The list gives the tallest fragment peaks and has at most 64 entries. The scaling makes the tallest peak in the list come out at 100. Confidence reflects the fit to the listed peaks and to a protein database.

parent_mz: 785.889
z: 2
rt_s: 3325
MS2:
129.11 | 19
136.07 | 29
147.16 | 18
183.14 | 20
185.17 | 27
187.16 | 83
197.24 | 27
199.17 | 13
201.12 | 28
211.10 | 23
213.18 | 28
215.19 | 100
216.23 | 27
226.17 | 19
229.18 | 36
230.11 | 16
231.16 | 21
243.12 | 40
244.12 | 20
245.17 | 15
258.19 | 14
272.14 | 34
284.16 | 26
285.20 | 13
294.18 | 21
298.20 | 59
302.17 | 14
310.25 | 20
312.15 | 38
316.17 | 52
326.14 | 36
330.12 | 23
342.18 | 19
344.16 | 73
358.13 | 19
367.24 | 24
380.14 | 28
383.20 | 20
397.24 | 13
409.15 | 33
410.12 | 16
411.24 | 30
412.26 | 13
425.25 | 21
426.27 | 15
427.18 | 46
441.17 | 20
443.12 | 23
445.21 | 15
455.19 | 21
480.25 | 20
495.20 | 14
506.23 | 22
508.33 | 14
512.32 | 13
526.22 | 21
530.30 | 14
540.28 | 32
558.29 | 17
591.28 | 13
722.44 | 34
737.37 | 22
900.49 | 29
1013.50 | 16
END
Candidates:
* NEGGSLLYEQLGYK (confident, 99%)
Modifications: none; Calculated mass: 1569.7675 Da; Matched intensity: 25%; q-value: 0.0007; Protein: Sodium-coupled neutral amino acid symporter 2 (SLC38A2, Q96QD8); Protein's organism: Homo sapiens; Measured neutral mass: 1569.763 Da; Cleavage: one end was not made by the enzyme; Residues the ladder does not order: N1-G4, E9-Q10
What each peak is: 147.16: y1 +K, 310.25: y2 +Y, 367.24: y3 +G, 480.25: y4 +L, 737.37: y6 +EQ, 900.49: y7 +Y, 1013.50: y8 +L, 358.13: b4, 445.21: b5 +S, 558.29: b6 +L, 129.11: y1-18, 591.28: y5-17, 226.17: b2-18, 284.16: b3-17, 427.18: b5-18, 540.28: b6-18, 330.12: a4, 530.30: a6, 136.07: immonium Y

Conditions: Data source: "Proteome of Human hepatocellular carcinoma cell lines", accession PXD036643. Source species: Homo sapiens. Proteomic profiling of nine commonly used hepatocellular carcinoma cell lines, with each cell line's digest fractionated by high-pH reversed-phase chromatography into six fractions and analysed by data-dependent LC-MS/MS. The aim is a proteome overview of the cell lines and a spectral library for DIA quantification. The runs here are the six fractions of one replicate of the HCCLM3 cell line. The protease used was trypsin. Instrument = Q Exactive HF; fragmentation = HCD. Fragments were measured at unit resolution, so match them within 0.5 m/z.